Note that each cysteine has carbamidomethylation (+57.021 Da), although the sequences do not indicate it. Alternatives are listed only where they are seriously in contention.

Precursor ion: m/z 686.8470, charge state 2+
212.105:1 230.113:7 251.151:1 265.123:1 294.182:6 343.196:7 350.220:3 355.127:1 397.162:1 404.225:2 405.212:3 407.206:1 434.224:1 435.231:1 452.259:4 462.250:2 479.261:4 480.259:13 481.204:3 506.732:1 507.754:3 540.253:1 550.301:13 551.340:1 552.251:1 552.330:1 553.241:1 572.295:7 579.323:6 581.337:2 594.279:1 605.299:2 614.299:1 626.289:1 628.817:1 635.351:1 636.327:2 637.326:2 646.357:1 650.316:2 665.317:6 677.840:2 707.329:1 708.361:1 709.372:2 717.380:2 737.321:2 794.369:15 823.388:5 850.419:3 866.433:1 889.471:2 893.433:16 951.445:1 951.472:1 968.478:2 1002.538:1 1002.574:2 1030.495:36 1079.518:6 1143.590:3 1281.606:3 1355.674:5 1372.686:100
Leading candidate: TQLHVEDAGQFK
Assignment confidence: very high, 99%
Mods: none | Chemical formula: C60H93N17O20 | Bonds covered: 10 of 11 | From protein: Glutathione-dependent peroxiredoxin (CCNA_03505, A0A0H3CD91) | Protein positions: 138-149 | Neutral mass: 1371.679 Da | Termini: one end was not made by the enzyme | Order taken from the database: F11-K12
Matched peaks: 212.105 (b2-H2O), 230.113 (b2), 251.151 (int LH), 294.182 (y2), 343.196 (b3), 350.220 (int LHV), 405.212 (y3-NH3), 452.259 (a4), 462.250 (b4-H2O), 479.261 (y4), 480.259 (b4), 481.204 (int HVED), 540.253 (b10++), 550.301 (y5), 572.295 (y10++), 579.323 (b5), 636.327 (y11++), 665.317 (y6), 677.840 (p-H2O++), 708.361 (b6), 794.369 (y7), 823.388 (b7), 893.433 (y8), 951.445 (b9), 1030.495 (y9), 1079.518 (b10), 1143.590 (y10), 1372.686 (p)

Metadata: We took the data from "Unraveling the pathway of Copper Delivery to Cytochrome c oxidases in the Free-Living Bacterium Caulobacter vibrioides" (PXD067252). Organism(s): Caulobacter vibrioides NA1000. Recorded for this sample: strain: NA1000; material: whole cells. Cleavage enzyme: trypsin. Measured on timsTOF Pro.